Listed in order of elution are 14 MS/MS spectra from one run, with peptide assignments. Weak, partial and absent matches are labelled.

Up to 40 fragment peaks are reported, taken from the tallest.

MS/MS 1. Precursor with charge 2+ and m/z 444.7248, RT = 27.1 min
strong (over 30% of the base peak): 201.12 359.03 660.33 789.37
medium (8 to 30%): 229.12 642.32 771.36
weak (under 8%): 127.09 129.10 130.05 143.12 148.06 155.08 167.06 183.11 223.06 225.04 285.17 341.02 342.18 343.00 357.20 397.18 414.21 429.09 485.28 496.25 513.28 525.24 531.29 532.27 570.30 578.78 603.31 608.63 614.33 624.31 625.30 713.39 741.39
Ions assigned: y1-H2O (130.05), y1 (148.06), a2 (201.12), b2 (229.12), int GAR (285.17), int EGAR (414.21), a5 (485.28), b5-NH3 (496.25), b5 (513.28), y4 (532.27), y5 (603.31), a6 (614.33), b6-H2O (624.31), b6-NH3 (625.30), b6 (642.32), y6 (660.33), a7 (713.39), b7 (741.39), y7-H2O (771.36), y7 (789.37)
Potential peptides:
#1 VEGAREVE 99%
Calculated mass: 887.4349 Da
Neutral mass: 887.435 Da

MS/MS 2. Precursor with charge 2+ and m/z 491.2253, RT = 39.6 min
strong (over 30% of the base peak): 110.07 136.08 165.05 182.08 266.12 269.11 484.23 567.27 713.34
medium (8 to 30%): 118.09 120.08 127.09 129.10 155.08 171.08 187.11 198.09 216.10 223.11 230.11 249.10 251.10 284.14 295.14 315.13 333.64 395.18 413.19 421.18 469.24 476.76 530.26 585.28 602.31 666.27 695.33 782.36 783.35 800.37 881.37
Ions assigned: imm H (110.07), imm F (120.08), imm Y (136.08), y1 (182.08), int QS-H2O (198.09), int QS (216.10), int TQ (230.11), b2-NH3 (249.10), y2-H2O (251.10), b2 (266.12), y2 (269.11), b5-H2O++ (284.14), b3-H2O (395.18), b3 (413.19), b4 (484.23), b5-H2O (567.27), b5 (585.28), b6-H2O (695.33), b6 (713.34), b7-H2O (782.36), b7-NH3 (783.35), b7 (800.37)
Potential peptides:
#1 HQFATQSY 95%
Calculated mass: 980.4352 Da
Neutral mass: 980.436 Da

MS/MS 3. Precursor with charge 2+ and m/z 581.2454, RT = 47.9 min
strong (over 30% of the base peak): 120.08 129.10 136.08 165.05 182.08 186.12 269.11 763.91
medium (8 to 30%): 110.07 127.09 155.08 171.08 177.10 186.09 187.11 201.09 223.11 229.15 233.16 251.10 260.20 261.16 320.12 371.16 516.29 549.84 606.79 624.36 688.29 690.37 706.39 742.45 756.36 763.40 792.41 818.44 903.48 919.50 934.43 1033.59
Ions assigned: imm F (120.08), imm Y (136.08), y1 (182.08), b2 (186.09), y2-H2O (251.10), y2 (269.11)
Potential peptides:
#1 GQNNTFSGSSY 70%
Neutral mass: 1160.476 Da

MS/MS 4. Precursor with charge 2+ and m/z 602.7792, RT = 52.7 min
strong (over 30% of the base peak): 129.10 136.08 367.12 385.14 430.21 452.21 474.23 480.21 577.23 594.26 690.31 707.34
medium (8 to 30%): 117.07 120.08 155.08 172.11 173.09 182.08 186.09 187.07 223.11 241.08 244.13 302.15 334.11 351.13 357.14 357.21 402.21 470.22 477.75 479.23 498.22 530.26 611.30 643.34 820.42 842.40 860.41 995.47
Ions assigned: none
Potential peptides: unknown
Neutral mass: 1203.544 Da

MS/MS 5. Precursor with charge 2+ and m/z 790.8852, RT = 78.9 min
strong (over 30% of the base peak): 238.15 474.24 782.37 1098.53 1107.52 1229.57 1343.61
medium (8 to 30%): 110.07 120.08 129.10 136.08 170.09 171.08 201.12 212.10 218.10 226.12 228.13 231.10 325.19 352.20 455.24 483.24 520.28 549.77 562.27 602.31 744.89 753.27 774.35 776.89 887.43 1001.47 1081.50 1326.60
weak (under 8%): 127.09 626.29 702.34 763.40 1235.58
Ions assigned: none
Potential peptides: not identified
Neutral mass: 1579.756 Da

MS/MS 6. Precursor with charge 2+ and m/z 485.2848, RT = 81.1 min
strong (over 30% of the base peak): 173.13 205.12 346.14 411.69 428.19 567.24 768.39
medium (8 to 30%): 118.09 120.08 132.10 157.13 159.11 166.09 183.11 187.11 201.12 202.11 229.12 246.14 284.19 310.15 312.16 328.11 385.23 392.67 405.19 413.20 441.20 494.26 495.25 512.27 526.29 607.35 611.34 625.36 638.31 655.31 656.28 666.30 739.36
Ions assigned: y1 (132.10), y2-NH3 (229.12), y2 (246.14), b5 (526.29), b6-H2O (607.35), b6 (625.36)
Potential peptides:
#1 IPVDTVVNL 90%
Calculated mass: 968.5542 Da
Neutral mass: 968.555 Da

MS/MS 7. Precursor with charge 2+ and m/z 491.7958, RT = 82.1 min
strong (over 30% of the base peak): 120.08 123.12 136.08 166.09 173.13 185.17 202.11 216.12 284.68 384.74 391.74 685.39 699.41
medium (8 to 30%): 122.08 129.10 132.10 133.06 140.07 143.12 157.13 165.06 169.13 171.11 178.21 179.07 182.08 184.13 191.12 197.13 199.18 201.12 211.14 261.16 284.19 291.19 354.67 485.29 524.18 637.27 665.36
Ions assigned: none
Potential peptides: not identified
Neutral mass: 981.577 Da

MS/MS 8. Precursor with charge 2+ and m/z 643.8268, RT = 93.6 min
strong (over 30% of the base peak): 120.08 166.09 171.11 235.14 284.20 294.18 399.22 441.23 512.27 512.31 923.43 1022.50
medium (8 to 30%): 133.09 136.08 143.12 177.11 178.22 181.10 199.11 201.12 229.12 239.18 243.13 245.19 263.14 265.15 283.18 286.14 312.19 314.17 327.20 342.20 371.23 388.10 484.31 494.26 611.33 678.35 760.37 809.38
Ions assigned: imm F (120.08), imm Y (136.08), y1 (166.09), a2 (235.14), b2 (263.14), y2 (265.15), b7 (678.35), b8 (809.38), b9 (923.43), b10 (1022.50)
Potential peptides:
#1 YVLSGSAMNVVF 95%
Calculated mass: 1285.6377 Da
Neutral mass: 1285.639 Da

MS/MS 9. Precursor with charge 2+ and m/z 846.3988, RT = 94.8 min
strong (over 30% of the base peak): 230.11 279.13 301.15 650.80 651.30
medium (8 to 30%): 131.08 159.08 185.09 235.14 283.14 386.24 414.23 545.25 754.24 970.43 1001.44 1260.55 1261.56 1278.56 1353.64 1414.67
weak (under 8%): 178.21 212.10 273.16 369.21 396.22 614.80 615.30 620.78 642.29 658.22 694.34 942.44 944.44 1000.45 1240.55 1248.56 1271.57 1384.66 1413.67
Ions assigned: none
Potential peptides: no peptide assigned
Neutral mass: 1690.783 Da

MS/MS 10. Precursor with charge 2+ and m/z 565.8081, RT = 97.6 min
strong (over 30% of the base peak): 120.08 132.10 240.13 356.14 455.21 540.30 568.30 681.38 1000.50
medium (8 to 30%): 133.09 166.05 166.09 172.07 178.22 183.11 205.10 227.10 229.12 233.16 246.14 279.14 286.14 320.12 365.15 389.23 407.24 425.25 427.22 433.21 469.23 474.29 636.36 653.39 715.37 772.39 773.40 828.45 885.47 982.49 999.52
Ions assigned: imm F (120.08), y1 (132.10), int GN (172.07), int FG (205.10), int PE (227.10), y2-NH3 (229.12), y2 (246.14), y3-NH3 (286.14), int PEE (356.14), y4-NH3 (433.21), int PEEV (455.21), b4 (469.23), a5 (540.30), b5 (568.30), a6 (653.39), b6 (681.38), int PEEVLF (715.37), b7 (828.45), b8 (885.47), b9-NH3 (982.49), b9 (999.52), y9-NH3 (1000.50)
Potential peptides:
#1 LPEEVLFGNL 98%
Calculated mass: 1129.6019 Da
Neutral mass: 1129.602 Da

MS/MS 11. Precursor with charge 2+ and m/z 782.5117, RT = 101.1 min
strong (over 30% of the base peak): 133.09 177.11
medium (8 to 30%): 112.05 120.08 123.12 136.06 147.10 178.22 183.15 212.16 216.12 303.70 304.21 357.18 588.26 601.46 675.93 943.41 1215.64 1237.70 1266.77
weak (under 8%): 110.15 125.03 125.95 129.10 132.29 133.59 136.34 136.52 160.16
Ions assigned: none
Potential peptides: no reliable match
Neutral mass: 1563.009 Da

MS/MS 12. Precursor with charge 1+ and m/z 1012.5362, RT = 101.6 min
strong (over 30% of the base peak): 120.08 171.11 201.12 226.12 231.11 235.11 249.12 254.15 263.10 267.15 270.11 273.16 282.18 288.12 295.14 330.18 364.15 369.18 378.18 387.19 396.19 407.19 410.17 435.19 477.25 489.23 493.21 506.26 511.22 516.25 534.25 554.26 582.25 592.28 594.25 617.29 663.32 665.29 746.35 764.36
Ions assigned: imm F (120.08), b2 (171.11), int ATD-H2O (270.11), int ATD (288.12), int TDF (364.15), b4-H2O (369.18), int FFT-H2O (378.18), b4 (387.19), int FFT (396.19), int DFF (410.17), int ATDF (435.19), a5 (506.26), int TDFF (511.22), b5-H2O (516.25), b5 (534.25), b6-H2O (663.32), b7-H2O (764.36)
Potential peptides:
#1 VATDFFTVL 85%
Calculated mass: 1011.5277 Da
Neutral mass: 1011.529 Da

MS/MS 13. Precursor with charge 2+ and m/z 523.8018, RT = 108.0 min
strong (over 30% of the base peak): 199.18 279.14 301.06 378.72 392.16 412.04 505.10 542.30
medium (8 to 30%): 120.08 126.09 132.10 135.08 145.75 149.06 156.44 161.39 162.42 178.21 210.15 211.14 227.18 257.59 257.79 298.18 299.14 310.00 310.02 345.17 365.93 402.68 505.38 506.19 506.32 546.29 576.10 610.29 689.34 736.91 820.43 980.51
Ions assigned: imm F (120.08), y1 (132.10), a2 (199.18), b2 (227.18), y2 (279.14), int PIS (298.18), int PFM[Oxidation] (392.16), int PISPF (542.30), y5-CH4SO (546.29), y5 (610.29), int PISPFM[Oxidation] (689.34), y7 (820.43)
Potential peptides:
#1 LLPISPFM[Oxidation]L 80%
Neutral mass: 1045.589 Da

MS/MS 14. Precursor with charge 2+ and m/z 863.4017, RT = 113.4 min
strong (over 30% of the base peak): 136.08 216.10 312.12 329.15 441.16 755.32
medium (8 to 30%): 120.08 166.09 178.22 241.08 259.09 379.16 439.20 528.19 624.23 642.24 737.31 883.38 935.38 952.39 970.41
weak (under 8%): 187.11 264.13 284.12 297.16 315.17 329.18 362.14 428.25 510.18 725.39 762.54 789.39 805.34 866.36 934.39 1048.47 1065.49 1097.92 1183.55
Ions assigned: imm Y (136.08), b2 (216.10), b3 (329.18), b4 (428.25), y6-H2O (737.31), y6 (755.32), y9 (1183.55)
Potential peptides:
#1 QSLVDEWLDSYKQD 35%
Neutral mass: 1724.789 Da

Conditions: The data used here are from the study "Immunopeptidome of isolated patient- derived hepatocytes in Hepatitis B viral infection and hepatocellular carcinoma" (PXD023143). Species sampled: Homo sapiens. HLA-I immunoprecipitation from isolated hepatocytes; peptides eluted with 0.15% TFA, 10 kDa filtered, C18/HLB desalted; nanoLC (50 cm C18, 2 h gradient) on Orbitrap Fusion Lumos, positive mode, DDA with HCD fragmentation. Sample details: extract: HLA-I bound peptides (immunoprecipitation). No protease digestion was performed before the peptides were measured. Fragmentation by HCD; spectra measured on Orbitrap Fusion Lumos.